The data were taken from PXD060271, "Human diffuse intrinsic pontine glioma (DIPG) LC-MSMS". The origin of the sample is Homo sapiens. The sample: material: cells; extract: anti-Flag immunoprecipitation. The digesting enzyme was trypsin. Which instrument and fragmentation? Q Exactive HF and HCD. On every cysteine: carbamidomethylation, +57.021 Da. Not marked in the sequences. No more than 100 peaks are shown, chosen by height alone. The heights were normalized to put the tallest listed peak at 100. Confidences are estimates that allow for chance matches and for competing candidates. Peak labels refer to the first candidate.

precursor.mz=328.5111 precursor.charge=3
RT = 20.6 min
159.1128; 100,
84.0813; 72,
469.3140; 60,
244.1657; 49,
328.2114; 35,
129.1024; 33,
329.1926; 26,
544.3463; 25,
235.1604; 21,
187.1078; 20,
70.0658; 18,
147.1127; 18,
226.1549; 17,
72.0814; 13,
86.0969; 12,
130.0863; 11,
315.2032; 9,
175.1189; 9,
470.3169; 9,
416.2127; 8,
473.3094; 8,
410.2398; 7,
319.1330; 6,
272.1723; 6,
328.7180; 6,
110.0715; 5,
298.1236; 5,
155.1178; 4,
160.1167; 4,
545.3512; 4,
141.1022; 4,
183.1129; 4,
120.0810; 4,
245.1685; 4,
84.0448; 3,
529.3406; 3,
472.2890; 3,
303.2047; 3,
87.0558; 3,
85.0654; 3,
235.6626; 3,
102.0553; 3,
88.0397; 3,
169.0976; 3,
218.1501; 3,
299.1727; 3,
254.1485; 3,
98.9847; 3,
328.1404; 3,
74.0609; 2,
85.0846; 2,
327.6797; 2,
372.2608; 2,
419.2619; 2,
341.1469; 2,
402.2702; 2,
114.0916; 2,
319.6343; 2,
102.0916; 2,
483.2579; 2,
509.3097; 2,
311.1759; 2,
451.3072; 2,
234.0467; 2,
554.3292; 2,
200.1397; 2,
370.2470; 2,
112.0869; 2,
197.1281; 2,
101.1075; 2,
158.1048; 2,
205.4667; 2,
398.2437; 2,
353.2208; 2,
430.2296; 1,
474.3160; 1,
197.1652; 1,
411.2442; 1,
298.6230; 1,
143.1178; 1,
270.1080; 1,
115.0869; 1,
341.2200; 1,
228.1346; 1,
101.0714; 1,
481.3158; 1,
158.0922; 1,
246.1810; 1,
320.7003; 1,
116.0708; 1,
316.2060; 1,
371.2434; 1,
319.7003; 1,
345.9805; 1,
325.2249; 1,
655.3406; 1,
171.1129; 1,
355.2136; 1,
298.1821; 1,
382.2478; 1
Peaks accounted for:
147.1127  y1 +K
74.0609  y1(2+)
218.1501  y2 +A
315.2032  y3 +P
158.1048  y3(2+)
430.2296  y4 +D
655.3406  y7 +PGA
200.1397  b2 +AK
483.2579  b5 +EPG
129.1024  y1-H2O
130.0863  y1-NH3
183.1129  b2-NH3
311.1759  b3-H2O
70.0658  Imm-P
84.0448  Imm-E-H2O
84.0813  Imm-K-NH3
88.0397  Imm-D
101.1075  Imm-K
102.0553  Imm-E
85.0846  Imm-K-NH3+i
316.2060  y3+i
Rank 1: AKEPGADPAK
Estimated probability: 0.90
Theoretical neutral mass: 982.5084 Da
Mass error: +3.2 ppm
Intensity explained: 26%
Cleavages seen: 7 of 9
Taxon: Homo sapiens
Residues whose order the peaks leave open: A1-K2, P4-G5